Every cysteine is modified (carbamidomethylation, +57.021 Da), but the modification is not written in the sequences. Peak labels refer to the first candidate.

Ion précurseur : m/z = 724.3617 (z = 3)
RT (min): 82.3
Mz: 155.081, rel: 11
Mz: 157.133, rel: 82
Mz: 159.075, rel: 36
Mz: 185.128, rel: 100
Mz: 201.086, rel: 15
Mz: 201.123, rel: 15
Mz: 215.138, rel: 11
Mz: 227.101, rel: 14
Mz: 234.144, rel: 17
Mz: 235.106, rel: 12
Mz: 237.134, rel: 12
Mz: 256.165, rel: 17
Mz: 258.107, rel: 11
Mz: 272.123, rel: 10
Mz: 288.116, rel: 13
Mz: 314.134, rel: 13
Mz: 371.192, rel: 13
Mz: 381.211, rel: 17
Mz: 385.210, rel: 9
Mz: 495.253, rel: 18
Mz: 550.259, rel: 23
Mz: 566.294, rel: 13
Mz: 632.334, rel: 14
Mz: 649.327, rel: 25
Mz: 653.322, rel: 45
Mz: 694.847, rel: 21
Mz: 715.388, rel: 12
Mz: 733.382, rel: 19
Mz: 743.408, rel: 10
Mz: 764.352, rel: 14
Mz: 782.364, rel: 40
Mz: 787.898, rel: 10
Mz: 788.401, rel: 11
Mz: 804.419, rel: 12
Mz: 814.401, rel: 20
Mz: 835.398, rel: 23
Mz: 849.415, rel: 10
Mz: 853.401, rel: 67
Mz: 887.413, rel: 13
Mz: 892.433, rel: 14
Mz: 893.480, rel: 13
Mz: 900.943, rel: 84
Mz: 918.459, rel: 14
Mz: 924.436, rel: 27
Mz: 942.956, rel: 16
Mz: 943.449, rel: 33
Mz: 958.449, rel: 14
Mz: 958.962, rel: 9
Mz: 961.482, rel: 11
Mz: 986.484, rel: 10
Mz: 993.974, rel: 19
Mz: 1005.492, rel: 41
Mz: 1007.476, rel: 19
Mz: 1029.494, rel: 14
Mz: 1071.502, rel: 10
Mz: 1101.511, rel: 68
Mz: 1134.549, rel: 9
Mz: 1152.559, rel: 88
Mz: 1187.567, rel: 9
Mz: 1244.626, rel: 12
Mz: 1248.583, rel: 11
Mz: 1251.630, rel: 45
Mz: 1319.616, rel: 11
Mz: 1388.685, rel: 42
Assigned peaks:
632.33  y5
733.38  y6
804.42  y7
918.46  y8
1005.49  y9
1152.56  y10
1251.63  y11
1388.69  y12
694.85  y12²⁺
787.90  y14²⁺
900.94  y16²⁺
958.45  y17²⁺
993.97  y18²⁺
1029.49  y19²⁺
185.13  b2
256.17  b3
371.19  b4
201.12  y2-H2O
1134.55  y10-H2O
892.43  y16-NH3²⁺
157.13  a2
227.10  PE internal
235.11  FS internal
237.13  VH internal
258.11  QE internal
314.13  PES internal
550.26  PESVH internal
649.33  PESVHV internal
788.40  y14²⁺ 13C
ID: LAADPESVHVFSNATQERIS, probability 0.99
Mods: none
Observed mass: 2170.063 Da
Residues whose order the peaks leave open: P5-E6, S7-V8, Q16-S20

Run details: Conditions of this sample: organism: Homo sapiens; material: dental calculus (archaeological). The sample was digested using trypsin. MS2 spectra: HCD, acquired on Q Exactive Plus.